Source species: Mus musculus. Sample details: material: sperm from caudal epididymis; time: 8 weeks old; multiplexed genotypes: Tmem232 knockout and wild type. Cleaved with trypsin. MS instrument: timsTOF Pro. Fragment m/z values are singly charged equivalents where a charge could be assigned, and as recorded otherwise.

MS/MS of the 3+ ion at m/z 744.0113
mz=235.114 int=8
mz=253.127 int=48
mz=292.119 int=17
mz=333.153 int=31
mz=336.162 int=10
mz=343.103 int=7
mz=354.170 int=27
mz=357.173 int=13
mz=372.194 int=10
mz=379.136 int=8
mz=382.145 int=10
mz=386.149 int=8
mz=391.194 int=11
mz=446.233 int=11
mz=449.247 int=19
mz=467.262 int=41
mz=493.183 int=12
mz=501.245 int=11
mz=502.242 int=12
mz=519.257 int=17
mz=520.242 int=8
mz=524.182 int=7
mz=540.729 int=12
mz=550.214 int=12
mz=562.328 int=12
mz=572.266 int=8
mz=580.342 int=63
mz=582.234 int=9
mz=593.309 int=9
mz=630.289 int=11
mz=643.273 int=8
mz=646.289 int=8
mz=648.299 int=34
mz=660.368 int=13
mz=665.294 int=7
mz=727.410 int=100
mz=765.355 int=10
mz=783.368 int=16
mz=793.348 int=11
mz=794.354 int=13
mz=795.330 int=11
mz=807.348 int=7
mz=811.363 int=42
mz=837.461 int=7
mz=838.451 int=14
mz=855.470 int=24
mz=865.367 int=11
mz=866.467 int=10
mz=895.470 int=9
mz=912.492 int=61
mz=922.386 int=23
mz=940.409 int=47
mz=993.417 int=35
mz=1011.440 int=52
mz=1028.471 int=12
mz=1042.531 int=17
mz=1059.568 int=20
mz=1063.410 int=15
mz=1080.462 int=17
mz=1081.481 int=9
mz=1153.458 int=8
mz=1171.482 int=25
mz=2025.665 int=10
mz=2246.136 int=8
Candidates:
#1 FGSVQEYEAC(+57.02)FGQFILTPH: very high
Monoisotopic mass: 2229.0201 Da
Precursor error: -3.6 ppm
Share of listed intensity explained: 74%
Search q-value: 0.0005
Neutral mass: 2229.012 Da
Specificity: one end was not made by the enzyme
Residues the ladder does not order: F1-V4, P18-H19
What each peak is:
mz=235.114 int=8 [n/a]
mz=253.127 int=48 [y2]
mz=292.119 int=17 [n/a]
mz=333.153 int=31 [int(FGQ)]
mz=336.162 int=10 [y3-H2O]
mz=343.103 int=7 [n/a]
mz=354.170 int=27 [y3]
mz=357.173 int=13 [n/a]
mz=372.194 int=10 [n/a]
mz=379.136 int=8 [n/a]
mz=382.145 int=10 [n/a]
mz=386.149 int=8 [n/a]
mz=391.194 int=11 [b4]
mz=446.233 int=11 [n/a]
mz=449.247 int=19 [y4-H2O]
mz=467.262 int=41 [y4]
mz=493.183 int=12 [int(C(+57.02)FGQ)]
mz=501.245 int=11 [b5-H2O]
mz=502.242 int=12 [n/a]
mz=519.257 int=17 [b5]
mz=520.242 int=8 [int(VQEY)]
mz=524.182 int=7 [int(YEAC(+57.02))]
mz=540.729 int=12 [n/a]
mz=550.214 int=12 [int(QEYE)]
mz=562.328 int=12 [y5-H2O]
mz=572.266 int=8 [n/a]
mz=580.342 int=63 [y5]
mz=582.234 int=9 [n/a]
mz=593.309 int=9 [n/a]
mz=630.289 int=11 [b6-H2O]
mz=643.273 int=8 [n/a]
mz=646.289 int=8 [n/a]
mz=648.299 int=34 [b6]
mz=660.368 int=13 [n/a]
mz=665.294 int=7 [n/a]
mz=727.410 int=100 [y6]
mz=765.355 int=10 [n/a]
mz=783.368 int=16 [y13-NH3++]
mz=793.348 int=11 [b7-H2O]
mz=794.354 int=13 [n/a]
mz=795.330 int=11 [n/a]
mz=807.348 int=7 [n/a]
mz=811.363 int=42 [b7]
mz=837.461 int=7 [y7-H2O]
mz=838.451 int=14 [y7-NH3]
mz=855.470 int=24 [y7]
mz=865.367 int=11 [n/a]
mz=866.467 int=10 [n/a]
mz=895.470 int=9 [y8-NH3]
mz=912.492 int=61 [y8]
mz=922.386 int=23 [b8-H2O]
mz=940.409 int=47 [b8]
mz=993.417 int=35 [b9-H2O]
mz=1011.440 int=52 [b9]
mz=1028.471 int=12 [n/a]
mz=1042.531 int=17 [y9-NH3]
mz=1059.568 int=20 [y9]
mz=1063.410 int=15 [n/a]
mz=1080.462 int=17 [n/a]
mz=1081.481 int=9 [n/a]
mz=1153.458 int=8 [b10-H2O]
mz=1171.482 int=25 [b10]
mz=2025.665 int=10 [n/a]
mz=2246.136 int=8 [n/a]